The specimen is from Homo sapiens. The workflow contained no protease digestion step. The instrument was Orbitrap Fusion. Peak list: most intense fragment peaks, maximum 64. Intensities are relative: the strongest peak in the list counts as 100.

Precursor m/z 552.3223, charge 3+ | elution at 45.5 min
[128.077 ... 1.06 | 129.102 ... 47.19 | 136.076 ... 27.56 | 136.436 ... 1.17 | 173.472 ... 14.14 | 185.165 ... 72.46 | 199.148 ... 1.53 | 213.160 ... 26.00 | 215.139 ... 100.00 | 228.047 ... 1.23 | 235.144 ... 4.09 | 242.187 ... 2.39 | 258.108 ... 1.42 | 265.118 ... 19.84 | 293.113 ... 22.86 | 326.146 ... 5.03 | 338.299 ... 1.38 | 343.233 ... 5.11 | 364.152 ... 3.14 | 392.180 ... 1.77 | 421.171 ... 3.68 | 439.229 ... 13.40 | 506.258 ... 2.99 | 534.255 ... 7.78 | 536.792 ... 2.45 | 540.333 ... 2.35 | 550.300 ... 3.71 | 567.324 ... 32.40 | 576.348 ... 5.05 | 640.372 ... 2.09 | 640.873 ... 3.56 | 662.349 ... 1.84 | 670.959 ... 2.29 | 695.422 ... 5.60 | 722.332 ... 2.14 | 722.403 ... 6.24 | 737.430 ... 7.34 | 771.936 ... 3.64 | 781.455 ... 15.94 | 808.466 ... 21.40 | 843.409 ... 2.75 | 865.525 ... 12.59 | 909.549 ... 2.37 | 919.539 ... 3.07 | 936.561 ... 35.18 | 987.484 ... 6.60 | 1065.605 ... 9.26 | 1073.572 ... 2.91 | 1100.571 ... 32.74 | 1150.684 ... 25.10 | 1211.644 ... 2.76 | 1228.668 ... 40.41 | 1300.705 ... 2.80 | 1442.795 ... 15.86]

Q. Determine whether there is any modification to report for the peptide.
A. No, none.

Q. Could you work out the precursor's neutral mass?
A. 1653.945 Da, the result of (m/z minus 1.00728) times 3.

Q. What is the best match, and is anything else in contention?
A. LVYEAGLKPNNLKPV
Confidence in the match: very high, 99%
Competing matches: none in contention

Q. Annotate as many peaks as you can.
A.
136.076: imm Y
185.165: a2
213.160: b2
215.139: y2
242.187: internal-LK
258.108: internal-EAG
265.118: internal-YE-CO
293.113: internal-YE
326.146: internal-PNN
343.233: y3
364.152: internal-YEA
392.180: internal-VYE
421.171: internal-YEAG
439.229: internal-PNNL
540.333: y10 2+
567.324: internal-PNNLK
640.372: y12 2+
781.455: y7
909.549: y8
1150.684: y11
1442.795: y13

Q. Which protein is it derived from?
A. Serotransferrin (TF, Q29443, Bos taurus), residues 84 to 98.

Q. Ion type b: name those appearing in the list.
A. b2.